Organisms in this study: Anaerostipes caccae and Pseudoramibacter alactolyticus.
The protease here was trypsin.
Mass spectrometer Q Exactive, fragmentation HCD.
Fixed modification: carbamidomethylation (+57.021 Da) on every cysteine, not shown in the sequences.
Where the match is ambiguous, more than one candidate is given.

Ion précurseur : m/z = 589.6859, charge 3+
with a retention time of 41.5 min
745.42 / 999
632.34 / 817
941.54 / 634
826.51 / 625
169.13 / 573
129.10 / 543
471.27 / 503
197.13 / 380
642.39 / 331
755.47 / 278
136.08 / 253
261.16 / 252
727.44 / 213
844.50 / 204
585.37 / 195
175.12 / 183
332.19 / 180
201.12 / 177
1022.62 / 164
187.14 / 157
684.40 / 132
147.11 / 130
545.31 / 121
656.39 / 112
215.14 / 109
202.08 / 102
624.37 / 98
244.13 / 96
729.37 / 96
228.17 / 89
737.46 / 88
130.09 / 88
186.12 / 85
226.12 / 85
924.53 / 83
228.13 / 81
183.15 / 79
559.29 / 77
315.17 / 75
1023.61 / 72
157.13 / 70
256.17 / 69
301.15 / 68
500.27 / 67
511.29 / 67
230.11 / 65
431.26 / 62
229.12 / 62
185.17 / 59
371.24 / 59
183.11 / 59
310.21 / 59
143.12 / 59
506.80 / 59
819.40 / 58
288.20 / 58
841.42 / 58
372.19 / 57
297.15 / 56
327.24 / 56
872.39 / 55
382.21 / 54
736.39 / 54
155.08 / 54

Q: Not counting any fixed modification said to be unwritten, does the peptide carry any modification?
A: No modifications to list.

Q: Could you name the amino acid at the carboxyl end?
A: K, that is, lysine.

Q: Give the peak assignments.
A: 129.10 is y1-H2O; 130.09 is y1-NH3; 147.11 is y1; 169.13 is internal-PV-CO; 183.11 is internal-IS-H2O; 187.14 is internal-TL-CO; 197.13 is internal-PV; 201.12 is internal-IS; 202.08 is internal-SN; 215.14 is internal-TL; 228.17 is b2; 244.13 is y2-NH3; 261.16 is y2; 301.15 is internal-SNV; 310.21 is b3-NH3; 315.17 is y3-NH3; 327.24 is b3; 332.19 is y3; 372.19 is internal-SNVA; 431.26 is y4; 471.27 is y9++; 506.80 is y10++; 511.29 is internal-PVISN; 545.31 is y5; 624.37 is b6-H2O; 632.34 is y6; 642.39 is b6; 737.46 is b7-H2O; 745.42 is y7; 755.47 is b7; 826.51 is b8; 844.50 is y8; 924.53 is y9-NH3; 941.54 is y9; 1022.62 is b10

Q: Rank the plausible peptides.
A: VKVVDTLAPVISNVANK [firm, 99%]

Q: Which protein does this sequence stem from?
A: ErfK/YbiS/YcfS/YnhG (ANACAC_01159, B0MC68, Anaerostipes caccae), residues 290 to 306.

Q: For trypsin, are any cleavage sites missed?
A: No cut occurred after K2, so the count is 1.

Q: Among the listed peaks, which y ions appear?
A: y1, y2, y3, y4, y5, y6, y7, y8, y9 and y10.

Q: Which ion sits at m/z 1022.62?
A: m/z: 1022.62 | Ion: b10 | Description: the first 10 residues (VKVVDTLAPV), charge 1+